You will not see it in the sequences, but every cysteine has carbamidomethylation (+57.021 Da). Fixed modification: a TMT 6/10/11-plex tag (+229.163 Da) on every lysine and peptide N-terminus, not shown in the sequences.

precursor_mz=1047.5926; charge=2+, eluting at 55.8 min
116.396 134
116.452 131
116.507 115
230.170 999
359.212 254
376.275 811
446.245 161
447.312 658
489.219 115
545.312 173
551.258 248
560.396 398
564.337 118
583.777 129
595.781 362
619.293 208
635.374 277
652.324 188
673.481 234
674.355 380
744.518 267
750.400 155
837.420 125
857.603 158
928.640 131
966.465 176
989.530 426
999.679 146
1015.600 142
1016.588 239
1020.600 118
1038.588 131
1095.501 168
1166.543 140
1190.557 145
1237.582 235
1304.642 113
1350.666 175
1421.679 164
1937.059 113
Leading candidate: ESVEYEEAALALIAK [confident, 99%]
PTMs: only the fixed ones
Molecular formula: C89[13C]8H158N18[15N]2O30
Intensity explained: 62%
Backbone bonds with an ion: 14 of 14
Protein match: DNA polymerase III subunit gamma/tau (dnaX, A0ABX6NKG0)
Position in protein: 193-207
Neutral mass: 2093.171 Da
Residues whose order the peaks leave open: none
Peak assignments:
* 230.170 = intact tag
* 359.212 = b1
* 376.275 = y1
* 446.245 = b2
* 447.312 = y2
* 545.312 = b3
* 560.396 = y3
* 673.481 = y4
* 674.355 = b4
* 744.518 = y5
* 837.420 = b5
* 857.603 = y6
* 928.640 = y7
* 966.465 = b6
* 999.679 = y8
* 1038.588 = parent-H2O(2+)
* 1095.501 = b7
* 1166.543 = b8
* 1237.582 = b9
* 1350.666 = b10

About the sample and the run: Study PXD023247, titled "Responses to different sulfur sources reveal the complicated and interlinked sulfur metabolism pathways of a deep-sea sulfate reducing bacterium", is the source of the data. Source species: Oceanidesulfovibrio marinus. Experimental condition: run type: fraction series; strain: CS1; material: cells. Digestion: trypsin. Spectra were acquired by HCD fragmentation; the instrument was Q Exactive Plus.